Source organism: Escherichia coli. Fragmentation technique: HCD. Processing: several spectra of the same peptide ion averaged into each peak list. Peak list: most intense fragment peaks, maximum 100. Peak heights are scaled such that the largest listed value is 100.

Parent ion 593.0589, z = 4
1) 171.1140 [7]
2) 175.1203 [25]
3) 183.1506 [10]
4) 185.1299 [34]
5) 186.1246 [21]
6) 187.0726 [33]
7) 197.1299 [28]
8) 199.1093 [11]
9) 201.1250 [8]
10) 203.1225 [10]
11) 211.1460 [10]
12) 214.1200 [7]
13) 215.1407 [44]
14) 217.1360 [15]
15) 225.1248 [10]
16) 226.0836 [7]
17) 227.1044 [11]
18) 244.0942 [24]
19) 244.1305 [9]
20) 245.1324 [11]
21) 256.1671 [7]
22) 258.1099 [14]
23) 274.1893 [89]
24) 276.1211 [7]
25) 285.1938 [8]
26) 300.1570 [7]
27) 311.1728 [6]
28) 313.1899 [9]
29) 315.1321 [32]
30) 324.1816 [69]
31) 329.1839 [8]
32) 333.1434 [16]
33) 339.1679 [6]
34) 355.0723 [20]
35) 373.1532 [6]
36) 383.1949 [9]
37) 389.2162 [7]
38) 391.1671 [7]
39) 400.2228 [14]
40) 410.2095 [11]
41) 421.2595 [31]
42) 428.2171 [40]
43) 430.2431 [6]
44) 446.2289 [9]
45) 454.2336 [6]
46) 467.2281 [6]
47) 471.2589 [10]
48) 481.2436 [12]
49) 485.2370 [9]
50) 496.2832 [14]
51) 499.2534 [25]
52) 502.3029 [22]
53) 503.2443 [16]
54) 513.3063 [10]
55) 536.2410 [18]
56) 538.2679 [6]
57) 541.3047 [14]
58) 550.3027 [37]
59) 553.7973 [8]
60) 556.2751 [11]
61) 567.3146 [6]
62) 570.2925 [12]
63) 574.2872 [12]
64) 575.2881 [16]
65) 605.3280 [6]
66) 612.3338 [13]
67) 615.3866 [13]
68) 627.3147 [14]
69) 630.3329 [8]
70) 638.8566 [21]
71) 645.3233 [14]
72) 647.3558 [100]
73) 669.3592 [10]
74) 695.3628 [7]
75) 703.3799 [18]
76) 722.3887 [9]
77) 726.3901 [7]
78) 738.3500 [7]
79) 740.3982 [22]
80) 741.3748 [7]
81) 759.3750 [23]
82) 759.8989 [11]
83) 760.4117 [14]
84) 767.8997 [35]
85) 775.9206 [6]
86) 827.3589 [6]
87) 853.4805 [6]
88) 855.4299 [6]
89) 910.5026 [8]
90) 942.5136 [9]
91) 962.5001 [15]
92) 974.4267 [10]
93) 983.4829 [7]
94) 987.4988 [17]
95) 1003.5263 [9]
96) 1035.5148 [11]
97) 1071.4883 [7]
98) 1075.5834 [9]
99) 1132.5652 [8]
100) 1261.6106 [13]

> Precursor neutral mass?
2368.206 Da, where the mass equals 4 times (m/z − 1.00728).

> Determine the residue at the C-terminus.
Arginine, written R.

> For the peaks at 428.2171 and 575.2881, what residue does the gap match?
The difference is 147.0710, which corresponds to phenylalanine (F), residue mass 147.0684.

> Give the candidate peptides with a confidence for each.
1. AIENFYISNNKISDIPEFVR, 99%

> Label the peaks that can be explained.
[(175.12, "y1"), (185.13, "b2"), (274.19, "y2"), (324.18, "y5(2+)"), (373.15, "int. ENF-H2O"), (391.17, "int. ENF"), (400.22, "a4"), (410.21, "b4-H2O"), (421.26, "y3"), (428.22, "b4"), (538.27, "int. NFYI"), (550.30, "y4"), (575.29, "b5"), (630.33, "y5-NH3"), (647.36, "y5"), (695.36, "b12-H2O(2+)"), (738.35, "b6"), (759.90, "y13(2+)"), (760.41, "y13(2+) 13C"), (962.50, "y8"), (1075.58, "y9")]

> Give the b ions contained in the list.
b2, b4, b5 and b6.

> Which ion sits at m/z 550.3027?
That peak, m/z 550.3027, is y4: the last 4 residues (EFVR), charge 1+.

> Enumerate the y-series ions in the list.
y1, y2, y3, y4, y5, y8, y9 and y13.